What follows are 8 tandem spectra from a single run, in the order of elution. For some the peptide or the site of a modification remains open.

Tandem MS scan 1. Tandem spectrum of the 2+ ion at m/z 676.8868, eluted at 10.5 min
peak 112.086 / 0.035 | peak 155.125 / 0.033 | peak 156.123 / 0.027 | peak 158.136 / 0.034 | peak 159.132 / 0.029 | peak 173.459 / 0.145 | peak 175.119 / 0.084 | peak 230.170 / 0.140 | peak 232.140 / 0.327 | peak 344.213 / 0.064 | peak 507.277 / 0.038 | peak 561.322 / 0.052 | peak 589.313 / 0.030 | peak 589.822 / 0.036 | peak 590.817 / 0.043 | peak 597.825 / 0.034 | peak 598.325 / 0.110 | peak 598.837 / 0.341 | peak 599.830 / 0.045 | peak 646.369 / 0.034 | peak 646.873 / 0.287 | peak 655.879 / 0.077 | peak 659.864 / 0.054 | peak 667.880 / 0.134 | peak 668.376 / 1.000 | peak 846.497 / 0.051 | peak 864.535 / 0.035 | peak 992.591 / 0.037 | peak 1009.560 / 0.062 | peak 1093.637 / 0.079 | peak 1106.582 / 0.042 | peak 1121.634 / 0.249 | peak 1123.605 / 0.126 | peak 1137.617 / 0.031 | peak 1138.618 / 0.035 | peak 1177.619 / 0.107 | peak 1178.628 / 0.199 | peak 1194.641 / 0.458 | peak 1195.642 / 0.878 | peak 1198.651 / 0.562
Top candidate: [TMT6plex]-NYK[TMT6plex]QEGR, 0.99
Fragment annotation: 112.086 = imm. R-NH3, 175.119 = y1, 230.170 = intact tag, 232.140 = y2, 344.213 = b1, 507.277 = b2, 561.322 = b5++, 667.880 = prec-H2O++, 668.376 = prec-NH3++, 846.497 = y5, 864.535 = b3, 992.591 = b4, 1009.560 = y6, 1093.637 = a5, 1121.634 = b5

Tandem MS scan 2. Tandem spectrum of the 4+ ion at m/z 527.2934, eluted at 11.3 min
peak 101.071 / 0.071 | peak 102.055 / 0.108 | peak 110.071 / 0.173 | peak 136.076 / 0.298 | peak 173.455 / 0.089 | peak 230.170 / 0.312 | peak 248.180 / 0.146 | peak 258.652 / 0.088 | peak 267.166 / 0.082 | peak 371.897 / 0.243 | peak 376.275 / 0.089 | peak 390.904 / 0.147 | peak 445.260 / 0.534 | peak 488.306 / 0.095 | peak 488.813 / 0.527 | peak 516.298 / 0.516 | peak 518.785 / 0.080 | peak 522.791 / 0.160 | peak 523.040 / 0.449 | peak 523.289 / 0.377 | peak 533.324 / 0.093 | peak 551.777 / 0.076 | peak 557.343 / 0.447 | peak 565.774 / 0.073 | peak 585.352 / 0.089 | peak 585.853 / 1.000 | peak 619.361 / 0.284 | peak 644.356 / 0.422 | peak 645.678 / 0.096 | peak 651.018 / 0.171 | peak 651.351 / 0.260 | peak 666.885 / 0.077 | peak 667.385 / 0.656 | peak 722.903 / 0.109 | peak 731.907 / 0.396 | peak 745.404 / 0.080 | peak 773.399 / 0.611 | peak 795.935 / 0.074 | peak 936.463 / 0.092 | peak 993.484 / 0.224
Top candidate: [TMT6plex]-SQAQEYGHK[TMT6plex]ENK[TMT6plex], 0.99
Fragment annotation: 101.071 = imm. Q, 102.055 = imm. E, 110.071 = imm. H, 136.076 = imm. Y, 230.170 = intact tag, 371.897 = y5+++, 376.275 = y1, 390.904 = y6+++, 445.260 = b2, 488.306 = a3, 488.813 = y4++, 516.298 = b3, 522.791 = prec-H2O++++, 523.040 = prec-NH3++++, 523.289 = prec-NH3++++ M+1, 557.343 = y5++, 565.774 = b8++, 585.853 = y6++, 619.361 = y3, 644.356 = b4, 667.385 = y7++, 722.903 = y8-H2O++, 731.907 = y8++, 745.404 = a5, 773.399 = b5, 795.935 = y9++, 936.463 = b6, 993.484 = b7

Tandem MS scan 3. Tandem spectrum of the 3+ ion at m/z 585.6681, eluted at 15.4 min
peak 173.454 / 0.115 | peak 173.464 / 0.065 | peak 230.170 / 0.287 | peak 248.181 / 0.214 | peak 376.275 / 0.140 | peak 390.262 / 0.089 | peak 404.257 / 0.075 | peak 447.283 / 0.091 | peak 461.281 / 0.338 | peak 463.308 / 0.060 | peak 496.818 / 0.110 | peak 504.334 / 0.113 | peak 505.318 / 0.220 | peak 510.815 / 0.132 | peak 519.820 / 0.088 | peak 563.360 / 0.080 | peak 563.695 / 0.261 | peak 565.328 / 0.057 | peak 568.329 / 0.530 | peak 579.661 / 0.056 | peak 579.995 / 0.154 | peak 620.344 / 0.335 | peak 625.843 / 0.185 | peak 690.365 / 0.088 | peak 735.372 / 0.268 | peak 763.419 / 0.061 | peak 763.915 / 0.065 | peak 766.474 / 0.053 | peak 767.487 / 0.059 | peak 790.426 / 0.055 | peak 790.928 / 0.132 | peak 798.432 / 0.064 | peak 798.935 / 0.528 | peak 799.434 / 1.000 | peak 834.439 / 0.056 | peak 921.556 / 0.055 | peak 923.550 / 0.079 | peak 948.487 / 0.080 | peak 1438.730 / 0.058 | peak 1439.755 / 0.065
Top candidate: [TMT6plex]-K[TMT6plex]GYNVN[Deamidated]DEK[TMT6plex], 0.99
Fragment annotation: 230.170 = intact tag, 376.275 = y1, 404.257 = b3++, 461.281 = b4++, 505.318 = y2, 510.815 = b5++, 568.329 = b6++, 579.661 = prec-H2O+++, 579.995 = prec-NH3+++, 620.344 = y3, 625.843 = b7++, 690.365 = b8++, 735.372 = y4, 834.439 = y5, 921.556 = b4, 948.487 = y6

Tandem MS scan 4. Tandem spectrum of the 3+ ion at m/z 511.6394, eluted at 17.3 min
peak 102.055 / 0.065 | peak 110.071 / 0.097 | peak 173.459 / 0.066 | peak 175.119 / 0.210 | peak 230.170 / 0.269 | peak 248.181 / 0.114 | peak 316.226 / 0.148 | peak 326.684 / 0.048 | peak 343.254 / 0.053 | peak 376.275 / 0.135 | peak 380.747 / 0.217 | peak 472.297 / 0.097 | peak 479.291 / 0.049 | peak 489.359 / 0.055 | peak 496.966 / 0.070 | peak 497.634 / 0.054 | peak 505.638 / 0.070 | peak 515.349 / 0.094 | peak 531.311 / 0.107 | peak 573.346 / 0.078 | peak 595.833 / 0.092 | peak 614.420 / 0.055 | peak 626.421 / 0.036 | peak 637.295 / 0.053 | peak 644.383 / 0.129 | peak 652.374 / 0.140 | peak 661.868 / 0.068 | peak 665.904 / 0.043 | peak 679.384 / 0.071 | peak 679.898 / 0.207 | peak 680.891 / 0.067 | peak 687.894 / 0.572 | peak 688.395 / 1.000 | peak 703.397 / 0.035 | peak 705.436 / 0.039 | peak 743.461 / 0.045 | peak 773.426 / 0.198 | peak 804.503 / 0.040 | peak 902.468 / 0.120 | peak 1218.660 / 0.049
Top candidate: [TMT6plex]-LETAEEVK[TMT6plex]R, 0.99
Fragment annotation: 102.055 = imm. E, 175.119 = y1, 230.170 = intact tag, 316.226 = y3++, 343.254 = b1, 380.747 = y4++, 472.297 = b2, 505.638 = prec-H2O+++, 515.349 = y2-NH3, 531.311 = y7++, 573.346 = b3, 595.833 = y8++, 614.420 = y3-NH3, 644.383 = b4, 679.898 = b8++, 743.461 = y4-NH3, 773.426 = b5, 902.468 = b6

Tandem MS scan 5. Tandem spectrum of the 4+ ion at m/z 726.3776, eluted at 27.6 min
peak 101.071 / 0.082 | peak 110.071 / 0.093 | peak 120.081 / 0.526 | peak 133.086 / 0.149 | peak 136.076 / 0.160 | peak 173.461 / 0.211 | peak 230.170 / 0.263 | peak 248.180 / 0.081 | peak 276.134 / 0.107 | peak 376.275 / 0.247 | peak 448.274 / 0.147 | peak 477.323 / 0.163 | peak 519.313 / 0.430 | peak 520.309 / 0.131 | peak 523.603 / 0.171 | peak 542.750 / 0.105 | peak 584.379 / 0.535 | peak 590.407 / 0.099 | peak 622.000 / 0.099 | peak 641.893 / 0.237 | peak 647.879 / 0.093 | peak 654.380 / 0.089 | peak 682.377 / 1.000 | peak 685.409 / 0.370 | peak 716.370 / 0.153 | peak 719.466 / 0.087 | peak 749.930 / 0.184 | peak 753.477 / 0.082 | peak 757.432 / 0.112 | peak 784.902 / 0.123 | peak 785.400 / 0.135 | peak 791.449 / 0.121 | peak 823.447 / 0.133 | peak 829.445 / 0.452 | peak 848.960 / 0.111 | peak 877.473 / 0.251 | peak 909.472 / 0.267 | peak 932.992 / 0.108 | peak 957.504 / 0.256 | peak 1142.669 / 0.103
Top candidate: [TMT6plex]-FAAYFQQGDM[Oxidation]ESN[Deamidated]GK[TMT6plex]YITK[TMT6plex], 0.99
Fragment annotation: 101.071 = imm. Q, 120.081 = imm. F, 136.076 = imm. Y, 230.170 = intact tag, 276.134 = int FQ, 376.275 = y1, 448.274 = b2, 477.323 = y2, 519.313 = b3, 584.379 = y6++, 590.407 = y3, 641.893 = y7++, 654.380 = a4, 682.377 = b4, 685.409 = y8++, 749.930 = y9++, 753.477 = y4, 791.449 = y10-CH4SO++, 823.447 = y10++, 829.445 = b5, 877.473 = y12-CH4SO++, 909.472 = y12++, 957.504 = b6

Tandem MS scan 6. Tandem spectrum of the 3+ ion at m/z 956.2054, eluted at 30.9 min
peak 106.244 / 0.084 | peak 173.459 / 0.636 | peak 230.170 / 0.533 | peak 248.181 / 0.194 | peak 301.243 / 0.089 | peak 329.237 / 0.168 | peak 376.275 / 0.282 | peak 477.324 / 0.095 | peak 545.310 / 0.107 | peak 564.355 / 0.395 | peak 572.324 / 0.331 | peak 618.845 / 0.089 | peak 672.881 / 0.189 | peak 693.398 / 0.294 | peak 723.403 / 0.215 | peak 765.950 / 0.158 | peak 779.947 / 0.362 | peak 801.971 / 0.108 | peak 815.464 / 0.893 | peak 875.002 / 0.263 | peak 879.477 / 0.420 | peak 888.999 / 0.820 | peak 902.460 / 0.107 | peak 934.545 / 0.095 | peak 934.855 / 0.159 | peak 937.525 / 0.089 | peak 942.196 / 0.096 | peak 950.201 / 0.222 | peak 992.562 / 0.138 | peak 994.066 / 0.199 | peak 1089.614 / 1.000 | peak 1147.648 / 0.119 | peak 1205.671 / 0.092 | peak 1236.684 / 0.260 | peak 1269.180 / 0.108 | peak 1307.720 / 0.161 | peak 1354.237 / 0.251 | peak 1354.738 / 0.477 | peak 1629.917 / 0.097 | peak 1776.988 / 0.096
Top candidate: [TMT6plex]-VQDQTGK[TMT6plex]ETLAFPLWESTK[TMT6plex] selected as M+1, 0.99
Fragment annotation: 230.170 = intact tag, 301.243 = a1, 329.237 = b1, 376.275 = y1, 477.324 = y2, 545.310 = y7++, 564.355 = y3, 572.324 = b3, 618.845 = y8++, 672.881 = b8++, 693.398 = y4, 723.403 = b9++, 779.947 = b10++, 815.464 = b11++, 879.477 = y5, 888.999 = b12++, 937.525 = b13++, 950.201 = prec-NH3+++, 992.562 = y6, 994.066 = b14++, 1089.614 = y7, 1147.648 = y16++, 1236.684 = y8, 1269.180 = y18++, 1307.720 = y9, 1629.917 = b11, 1776.988 = b12

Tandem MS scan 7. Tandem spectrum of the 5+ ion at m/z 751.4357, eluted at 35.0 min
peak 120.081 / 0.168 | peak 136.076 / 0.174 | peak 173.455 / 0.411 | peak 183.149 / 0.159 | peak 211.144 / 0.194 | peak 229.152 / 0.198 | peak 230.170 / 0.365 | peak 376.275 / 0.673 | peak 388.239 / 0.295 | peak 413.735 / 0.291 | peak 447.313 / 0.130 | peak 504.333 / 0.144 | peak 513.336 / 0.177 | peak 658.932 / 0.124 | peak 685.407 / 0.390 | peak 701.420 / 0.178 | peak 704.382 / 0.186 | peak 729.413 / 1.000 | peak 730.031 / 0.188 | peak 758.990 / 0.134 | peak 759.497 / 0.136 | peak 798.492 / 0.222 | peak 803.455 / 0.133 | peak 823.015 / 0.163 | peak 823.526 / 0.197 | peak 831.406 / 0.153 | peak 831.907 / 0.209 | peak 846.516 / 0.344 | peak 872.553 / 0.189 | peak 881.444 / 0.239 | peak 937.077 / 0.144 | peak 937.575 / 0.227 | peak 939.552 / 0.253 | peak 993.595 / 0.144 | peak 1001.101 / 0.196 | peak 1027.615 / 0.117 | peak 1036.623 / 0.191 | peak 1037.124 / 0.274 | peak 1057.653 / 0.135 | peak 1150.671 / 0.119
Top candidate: [TMT6plex]-ASPPFPLISNAQDLAQEVQTVLK[TMT6plex]PVHHK[TMT6plex] selected as M+1, 0.90; alternatively [TMT6plex]-ASPPFPLISN[Deamidated]AQDLAQEVQTVLK[TMT6plex]PVHHK[TMT6plex], 0.05
Either deamidation, or the instrument picked a heavier isotope.
Fragment annotation for the first candidate: 120.081 = imm. F, 183.149 = int PL-CO, 211.144 = int PL, 230.170 = intact tag, 376.275 = y1, 388.239 = b2, 513.336 = y2, 658.932 = y7++, 701.420 = a5, 729.413 = b5, 758.990 = y9++, 759.497 = y9++ M+1, 823.015 = y10++, 846.516 = y5, 872.553 = y11++, 937.077 = y12++, 937.575 = y12++ M+1, 939.552 = b7, 1001.101 = y13++, 1027.615 = y14-H2O++, 1036.623 = y14++, 1037.124 = y14++ M+1, 1150.671 = y16++

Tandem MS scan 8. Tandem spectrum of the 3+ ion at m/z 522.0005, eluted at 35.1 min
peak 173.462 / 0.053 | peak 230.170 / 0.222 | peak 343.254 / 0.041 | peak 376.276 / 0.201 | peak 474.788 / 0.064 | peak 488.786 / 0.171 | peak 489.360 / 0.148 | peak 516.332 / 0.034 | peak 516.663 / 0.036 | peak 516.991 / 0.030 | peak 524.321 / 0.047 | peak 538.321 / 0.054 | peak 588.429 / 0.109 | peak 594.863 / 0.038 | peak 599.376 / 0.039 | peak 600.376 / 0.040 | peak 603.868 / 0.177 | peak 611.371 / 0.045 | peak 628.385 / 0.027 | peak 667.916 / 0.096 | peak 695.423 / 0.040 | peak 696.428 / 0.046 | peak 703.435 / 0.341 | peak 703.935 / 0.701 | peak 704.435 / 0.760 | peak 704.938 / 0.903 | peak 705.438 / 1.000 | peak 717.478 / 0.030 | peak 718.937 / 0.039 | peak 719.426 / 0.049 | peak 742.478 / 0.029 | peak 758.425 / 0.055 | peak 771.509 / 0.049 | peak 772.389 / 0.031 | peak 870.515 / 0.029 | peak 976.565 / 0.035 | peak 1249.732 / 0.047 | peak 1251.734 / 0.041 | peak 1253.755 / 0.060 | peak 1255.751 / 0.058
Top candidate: [TMT6plex]-LQQLIEVLK[TMT6plex] with a sodium ion in place of a proton (+21.982 Da); the site is not settled, 0.40; alternatively another sequence or form, 0.60
Fragment annotation: 230.170 = intact tag, 343.254 = b1, 376.276 = y1, 489.360 = y2, 588.429 = y3, 599.376 = b3, 611.371 = y8++, 695.423 = b4-NH3, 976.565 = b6

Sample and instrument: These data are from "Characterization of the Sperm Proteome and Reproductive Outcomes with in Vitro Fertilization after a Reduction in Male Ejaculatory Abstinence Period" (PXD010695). The sample was prepared from Homo sapiens. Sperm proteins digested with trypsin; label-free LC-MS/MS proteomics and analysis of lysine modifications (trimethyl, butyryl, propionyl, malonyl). The sample: material: sperm from semen; clinical group: normal. Protease for the digest: trypsin. Spectra from Orbitrap Fusion, fragmentation method HCD.